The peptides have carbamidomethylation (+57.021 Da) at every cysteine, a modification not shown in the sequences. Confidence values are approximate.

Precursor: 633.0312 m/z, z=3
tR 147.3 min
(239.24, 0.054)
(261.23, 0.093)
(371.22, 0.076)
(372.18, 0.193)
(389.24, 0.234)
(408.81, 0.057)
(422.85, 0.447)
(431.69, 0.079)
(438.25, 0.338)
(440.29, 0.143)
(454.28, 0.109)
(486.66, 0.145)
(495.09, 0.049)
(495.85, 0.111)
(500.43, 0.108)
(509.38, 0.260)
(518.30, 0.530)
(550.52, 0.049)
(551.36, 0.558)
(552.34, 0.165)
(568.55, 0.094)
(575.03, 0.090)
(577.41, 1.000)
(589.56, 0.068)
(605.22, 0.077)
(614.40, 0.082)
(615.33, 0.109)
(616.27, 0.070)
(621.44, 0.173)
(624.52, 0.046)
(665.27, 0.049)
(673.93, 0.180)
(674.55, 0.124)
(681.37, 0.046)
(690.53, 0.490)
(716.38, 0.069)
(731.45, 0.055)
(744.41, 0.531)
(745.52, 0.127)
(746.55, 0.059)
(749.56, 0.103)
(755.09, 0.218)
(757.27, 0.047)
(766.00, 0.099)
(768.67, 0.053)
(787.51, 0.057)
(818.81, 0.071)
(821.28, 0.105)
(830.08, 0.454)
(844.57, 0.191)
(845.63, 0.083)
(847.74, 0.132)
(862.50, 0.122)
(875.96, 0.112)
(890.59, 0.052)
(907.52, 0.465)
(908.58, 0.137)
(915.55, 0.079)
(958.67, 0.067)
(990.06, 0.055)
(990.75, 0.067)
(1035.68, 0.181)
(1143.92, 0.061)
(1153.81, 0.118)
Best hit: [Delta:H(2)C(2)]-IVQALPTIQYIIEQGGK (70%) / another sequence or form (30%)
Neutral mass: 1896.072 Da
Fragment assignments: 577.41 = b10²⁺, 551.36 = b5, 744.41 = y7, 518.30 = y5, 690.53 = b12²⁺, 907.52 = y8, 830.08 = y15²⁺, 422.85 = b8-H2O²⁺, 438.25 = b4, 509.38 = y9-H2O²⁺, 389.24 = y4, 755.09 = b13²⁺, 372.18 = y4-NH3, 844.57 = b8-H2O, 1035.68 = y9, 673.93 = y12²⁺, 552.34 = b5+i, 908.58 = y8+i, 847.74 = b15²⁺, 745.52 = y7+i, 862.50 = b8, 1153.81 = b10, 875.96 = b16²⁺, 495.85 = b9²⁺, 454.28 = y8²⁺, 749.56 = b7, 766.00 = y14²⁺, 568.55 = b10-H2O²⁺, 261.23 = y3, 575.03 = y10²⁺, 845.63 = b8-H2O+i, 614.40 = y6-NH3, 431.69 = b8²⁺, 371.22 = y4-H2O, 990.75 = b9, 731.45 = b7-H2O, 239.24 = b2

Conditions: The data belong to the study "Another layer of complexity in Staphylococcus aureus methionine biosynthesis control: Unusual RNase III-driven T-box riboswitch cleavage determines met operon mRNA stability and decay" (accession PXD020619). Organism(s): Staphylococcus aureus subsp. aureus str. Newman. For digestion, trypsin was used. Ion dissociation was performed by CID. Fragment masses are of low resolution, good to about 0.5 m/z.